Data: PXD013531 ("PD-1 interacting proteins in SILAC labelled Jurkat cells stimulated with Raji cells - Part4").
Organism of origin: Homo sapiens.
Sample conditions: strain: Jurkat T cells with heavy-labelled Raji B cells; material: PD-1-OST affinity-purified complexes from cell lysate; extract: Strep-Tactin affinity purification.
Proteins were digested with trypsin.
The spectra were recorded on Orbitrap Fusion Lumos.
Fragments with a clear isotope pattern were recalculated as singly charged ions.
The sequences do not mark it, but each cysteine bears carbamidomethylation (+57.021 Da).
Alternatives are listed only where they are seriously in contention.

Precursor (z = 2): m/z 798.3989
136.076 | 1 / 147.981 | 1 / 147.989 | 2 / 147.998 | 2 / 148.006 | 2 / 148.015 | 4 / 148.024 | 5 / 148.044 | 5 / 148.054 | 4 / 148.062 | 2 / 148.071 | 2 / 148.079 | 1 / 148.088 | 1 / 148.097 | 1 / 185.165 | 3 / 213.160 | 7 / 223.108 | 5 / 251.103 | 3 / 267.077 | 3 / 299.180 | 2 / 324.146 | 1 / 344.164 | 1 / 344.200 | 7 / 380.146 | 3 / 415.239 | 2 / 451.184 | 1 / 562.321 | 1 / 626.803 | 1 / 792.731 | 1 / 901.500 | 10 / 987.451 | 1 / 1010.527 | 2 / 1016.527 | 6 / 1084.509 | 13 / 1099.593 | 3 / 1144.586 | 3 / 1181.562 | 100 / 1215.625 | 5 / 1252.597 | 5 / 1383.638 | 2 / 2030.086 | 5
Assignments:
- y8, 987.451
- y9, 1084.509
- y10, 1181.562
- y11, 1252.597
- y11++, 626.803
- y12, 1383.638
- b2, 213.160
- b3, 344.200
- b4, 415.239
- a2, 185.165
Proposed peptide: VLMAPPSMVNNEQR[Label:13C(6)15N(4)] [90%]
Modifications: a heavy SILAC label on R14
Molecular formula: C60[13C]6H112N16[15N]4O21S2
Intensity explained: 61%
Backbone bonds with an ion: 5 of 13
Protein match: Exportin-4 (XPO4, Q9C0E2)
Position in protein: 21-34
Organism: Homo sapiens
Measured neutral mass: 1594.783 Da